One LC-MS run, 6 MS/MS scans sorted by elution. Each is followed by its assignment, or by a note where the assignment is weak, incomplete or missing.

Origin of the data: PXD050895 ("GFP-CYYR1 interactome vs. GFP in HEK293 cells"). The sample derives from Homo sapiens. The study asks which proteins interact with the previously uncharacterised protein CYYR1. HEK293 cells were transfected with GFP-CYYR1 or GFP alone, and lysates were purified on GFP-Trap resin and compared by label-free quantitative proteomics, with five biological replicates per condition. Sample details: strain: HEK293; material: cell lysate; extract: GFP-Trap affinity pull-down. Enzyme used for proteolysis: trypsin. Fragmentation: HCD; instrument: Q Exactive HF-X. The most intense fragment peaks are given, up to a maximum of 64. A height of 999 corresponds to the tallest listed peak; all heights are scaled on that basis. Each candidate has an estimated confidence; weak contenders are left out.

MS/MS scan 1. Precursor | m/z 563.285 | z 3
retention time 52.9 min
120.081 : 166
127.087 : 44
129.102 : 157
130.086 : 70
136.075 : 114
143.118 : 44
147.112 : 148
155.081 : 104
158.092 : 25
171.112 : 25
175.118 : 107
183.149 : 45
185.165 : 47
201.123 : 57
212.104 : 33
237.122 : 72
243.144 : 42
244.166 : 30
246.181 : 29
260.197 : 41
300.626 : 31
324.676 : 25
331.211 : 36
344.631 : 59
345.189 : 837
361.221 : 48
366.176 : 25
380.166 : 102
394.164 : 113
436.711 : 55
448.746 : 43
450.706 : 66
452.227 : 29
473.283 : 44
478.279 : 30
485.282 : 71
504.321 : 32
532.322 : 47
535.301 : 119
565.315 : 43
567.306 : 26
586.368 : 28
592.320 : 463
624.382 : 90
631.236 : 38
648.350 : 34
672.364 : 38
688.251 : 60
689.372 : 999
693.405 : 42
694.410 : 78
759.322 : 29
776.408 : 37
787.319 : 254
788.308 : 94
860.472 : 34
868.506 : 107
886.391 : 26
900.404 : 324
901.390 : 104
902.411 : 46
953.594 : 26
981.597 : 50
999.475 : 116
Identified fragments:
ion	m/z
y(1) +R	175.118
y(3) +GV	331.211
y(4) +F	478.279
y(5) +G	535.301
y(6) +G	592.320
y(7) +P	689.372
y(7)++	345.189
b(5)	631.236
b(6) +G	688.251
b(6)++	344.631
b(7) +V	787.319
b(7)++	394.164
b(8) +L	900.404
b(8)++	450.706
b(9) +V	999.475
y(1)-NH3	158.092
a(7)	759.322
internal PG-CO	127.087
internal PG	155.081
internal PGG	212.104
immonium F	120.081
Possible identities:
- LC[+119.0041]SAHGVLVPGGFGVR - 0.85

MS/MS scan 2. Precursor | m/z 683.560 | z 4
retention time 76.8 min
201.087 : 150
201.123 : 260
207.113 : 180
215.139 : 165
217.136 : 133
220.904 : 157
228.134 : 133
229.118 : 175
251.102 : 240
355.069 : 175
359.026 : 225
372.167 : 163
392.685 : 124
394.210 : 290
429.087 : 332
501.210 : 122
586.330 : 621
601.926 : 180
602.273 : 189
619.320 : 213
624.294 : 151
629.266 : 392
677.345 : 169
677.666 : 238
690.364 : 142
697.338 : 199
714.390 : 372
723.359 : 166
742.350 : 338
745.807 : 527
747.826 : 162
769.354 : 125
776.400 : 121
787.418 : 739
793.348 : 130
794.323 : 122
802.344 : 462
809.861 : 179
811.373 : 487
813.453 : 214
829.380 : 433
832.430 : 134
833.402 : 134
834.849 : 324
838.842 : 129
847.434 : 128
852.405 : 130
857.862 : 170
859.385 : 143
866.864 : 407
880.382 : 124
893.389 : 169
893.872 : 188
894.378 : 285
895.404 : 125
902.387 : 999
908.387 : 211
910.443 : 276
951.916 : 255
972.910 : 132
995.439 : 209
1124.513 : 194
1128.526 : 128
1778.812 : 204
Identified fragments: no ion series assigned
Possible identities: none found

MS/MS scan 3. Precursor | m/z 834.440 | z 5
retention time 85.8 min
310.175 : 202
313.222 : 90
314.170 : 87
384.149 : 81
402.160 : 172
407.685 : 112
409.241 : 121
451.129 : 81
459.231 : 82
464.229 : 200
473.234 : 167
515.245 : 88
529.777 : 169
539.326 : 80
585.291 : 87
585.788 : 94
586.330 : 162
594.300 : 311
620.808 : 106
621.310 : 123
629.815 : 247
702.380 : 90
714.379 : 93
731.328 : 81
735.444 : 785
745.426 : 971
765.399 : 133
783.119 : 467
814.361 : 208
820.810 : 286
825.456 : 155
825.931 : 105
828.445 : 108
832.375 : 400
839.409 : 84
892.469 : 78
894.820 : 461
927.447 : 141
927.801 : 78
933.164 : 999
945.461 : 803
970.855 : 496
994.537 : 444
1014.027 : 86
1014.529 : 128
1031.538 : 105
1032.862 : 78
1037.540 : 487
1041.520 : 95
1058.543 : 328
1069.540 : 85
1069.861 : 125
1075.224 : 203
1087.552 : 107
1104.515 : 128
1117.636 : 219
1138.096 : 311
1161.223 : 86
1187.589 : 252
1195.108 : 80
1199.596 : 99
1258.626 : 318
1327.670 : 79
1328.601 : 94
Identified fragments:
ion	m/z
y(2) +YK	310.175
y(3) +V	409.241
y(12)++	735.444
y(19)++	1117.636
y(19)+++	745.426
y(20)+++ +L	783.119
y(21)+++ +I	820.810
y(22)+++ +C[+119.0041]	894.820
y(23)+++ +D	933.164
y(24)+++ +L	970.855
y(25)+++ +A	994.537
y(26)+++ +E	1037.540
b(8)	731.328
b(9) +T	832.375
b(10) +L	945.461
b(10)++	473.234
b(11) +L	1058.543
b(11)++	529.777
b(12) +E	1187.589
b(12)++	594.300
b(13) +A	1258.626
b(13)++	629.815
b(9)-H2O	814.361
b(9)-H2O++	407.685
b(10)-H2O	927.447
b(10)-H2O++	464.229
b(11)-NH3	1041.520
b(12)-H2O++	585.291
b(12)-NH3++	585.788
b(13)-H2O++	620.808
internal LEA	314.170
internal LDC[+119.0041]	451.129
b(13)-H2O++ isotope	621.310
Possible identities:
- KDGNASGTTLLEALDC[+119.0041]ILPPTRPTDKPLRLPLQDVYK - 0.35

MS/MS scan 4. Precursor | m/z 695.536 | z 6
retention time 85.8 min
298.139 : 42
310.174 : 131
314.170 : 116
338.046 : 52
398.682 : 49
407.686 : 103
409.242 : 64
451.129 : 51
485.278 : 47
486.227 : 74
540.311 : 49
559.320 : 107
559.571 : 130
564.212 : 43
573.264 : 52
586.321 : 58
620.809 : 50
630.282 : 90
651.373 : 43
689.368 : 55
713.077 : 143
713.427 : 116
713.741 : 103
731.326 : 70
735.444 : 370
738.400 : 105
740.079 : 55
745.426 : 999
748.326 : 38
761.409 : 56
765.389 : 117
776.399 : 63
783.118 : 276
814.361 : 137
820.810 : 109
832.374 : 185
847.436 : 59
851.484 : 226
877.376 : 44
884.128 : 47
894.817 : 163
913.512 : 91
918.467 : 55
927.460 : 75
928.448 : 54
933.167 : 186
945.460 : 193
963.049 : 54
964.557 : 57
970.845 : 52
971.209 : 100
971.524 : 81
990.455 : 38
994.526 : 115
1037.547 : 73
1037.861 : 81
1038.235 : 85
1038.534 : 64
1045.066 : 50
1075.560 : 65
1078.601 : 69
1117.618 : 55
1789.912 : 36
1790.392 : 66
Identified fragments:
ion	m/z
y(2) +YK	310.174
y(3) +V	409.242
y(12)++	735.444
y(18)+++	713.077
y(19)++ +P	1117.618
y(19)+++	745.426
y(20)+++ +L	783.118
y(21)+++ +I	820.810
y(22)+++ +C[+119.0041]	894.817
y(23)+++ +D	933.167
y(24)+++ +L	970.845
y(25)+++ +A	994.526
y(26)+++ +E	1037.547
b(5)	486.227
b(6) +S	573.264
b(7) +G	630.282
b(8) +T	731.326
b(9) +T	832.374
b(10) +L	945.460
b(9)-H2O	814.361
b(9)-H2O++	407.686
b(10)-H2O	927.460
b(10)-NH3	928.448
b(13)-H2O++	620.809
internal LEA	314.170
internal DC[+119.0041]	338.046
internal LDC[+119.0041]	451.129
internal LDC[+119.0041]I	564.212
Possible identities:
- KDGNASGTTLLEALDC[+119.0041]ILPPTRPTDKPLRLPLQDVYK - 0.75

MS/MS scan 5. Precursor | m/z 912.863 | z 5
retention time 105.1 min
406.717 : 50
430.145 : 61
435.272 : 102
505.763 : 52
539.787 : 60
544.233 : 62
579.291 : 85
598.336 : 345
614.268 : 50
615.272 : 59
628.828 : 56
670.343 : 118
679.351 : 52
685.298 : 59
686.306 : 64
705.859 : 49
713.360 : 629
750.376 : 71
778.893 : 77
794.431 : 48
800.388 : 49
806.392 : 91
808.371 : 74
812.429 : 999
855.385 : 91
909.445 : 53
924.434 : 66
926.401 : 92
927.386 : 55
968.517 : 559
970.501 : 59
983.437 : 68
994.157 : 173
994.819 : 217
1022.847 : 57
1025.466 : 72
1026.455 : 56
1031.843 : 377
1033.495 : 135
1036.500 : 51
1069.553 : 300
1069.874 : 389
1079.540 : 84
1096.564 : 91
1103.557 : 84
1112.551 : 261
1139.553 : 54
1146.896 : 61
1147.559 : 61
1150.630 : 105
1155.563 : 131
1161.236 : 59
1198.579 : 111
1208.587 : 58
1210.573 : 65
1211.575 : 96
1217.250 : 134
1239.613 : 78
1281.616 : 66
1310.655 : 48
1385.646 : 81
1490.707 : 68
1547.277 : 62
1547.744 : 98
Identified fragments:
ion	m/z
y(3) +FLR	435.272
y(4) +Y	598.336
y(5) +D	713.360
y(6) +V	812.429
y(6)++	406.717
y(8) +GV	968.517
y(9) +Q	1096.564
b(17)++	983.437
b(24)++	1385.646
b(26)++ +PL	1490.707
b(26)+++	994.157
b(27)++ +L	1547.277
b(27)+++	1031.843
b(28)+++ +L	1069.553
b(29)+++ +E	1112.551
b(30)+++ +E	1155.563
b(32)+++ +QG	1217.250
y(6)-H2O	794.431
y(9)-NH3	1079.540
y(9)-H2O++	539.787
y(10)-NH3	1208.587
b(8)-H2O	927.386
p-NH3^5	909.445
Possible identities:
- ISM[+15.9949]FCHVE[-18.0106]PEQVICVHDVSSIYRVPLLLEEQGVVDYFLR - 0.15
- IS[-18.0106]M[+15.9949]FCHVEPEQVICVHDVSSIYRVPLLLEEQGVVDYFLR - 0.15

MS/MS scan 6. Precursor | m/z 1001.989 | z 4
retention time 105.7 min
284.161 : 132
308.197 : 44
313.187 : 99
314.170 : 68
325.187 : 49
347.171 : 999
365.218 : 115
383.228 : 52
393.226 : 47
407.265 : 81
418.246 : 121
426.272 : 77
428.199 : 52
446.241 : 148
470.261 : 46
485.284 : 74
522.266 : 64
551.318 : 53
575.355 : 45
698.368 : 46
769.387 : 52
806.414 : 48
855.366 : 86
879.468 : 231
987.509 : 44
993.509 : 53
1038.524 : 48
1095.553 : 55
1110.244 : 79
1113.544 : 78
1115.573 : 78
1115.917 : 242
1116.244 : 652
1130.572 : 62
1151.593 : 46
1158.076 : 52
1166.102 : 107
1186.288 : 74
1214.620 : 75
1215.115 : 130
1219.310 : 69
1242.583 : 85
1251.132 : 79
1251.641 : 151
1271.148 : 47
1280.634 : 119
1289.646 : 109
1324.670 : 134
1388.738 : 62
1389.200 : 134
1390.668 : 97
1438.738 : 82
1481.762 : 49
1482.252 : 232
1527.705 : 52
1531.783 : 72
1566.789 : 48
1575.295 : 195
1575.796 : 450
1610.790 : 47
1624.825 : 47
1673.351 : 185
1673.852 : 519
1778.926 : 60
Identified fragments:
ion	m/z
y(3) +AFR	393.226
y(4) +E	522.266
y(7) +PFI	879.468
y(9) +SM[+15.9949]	1113.544
y(10) +E	1242.583
y(13) +GDI	1527.705
b(3) +QAL	313.187
b(4) +I	426.272
b(10)	1038.524
b(11) +L	1151.593
b(12) +E	1280.634
Possible identities:
- QALIPVDEDGLEPQVCVIELGGTVGDIESM[+15.9949]PFIEAFR picked at isotope +2 - 0.50
- QALIPVDEDGLEPQ[+0.9840]VCVIELGGTVGDIESM[+15.9949]PFIEAFR picked at isotope +1 - 0.40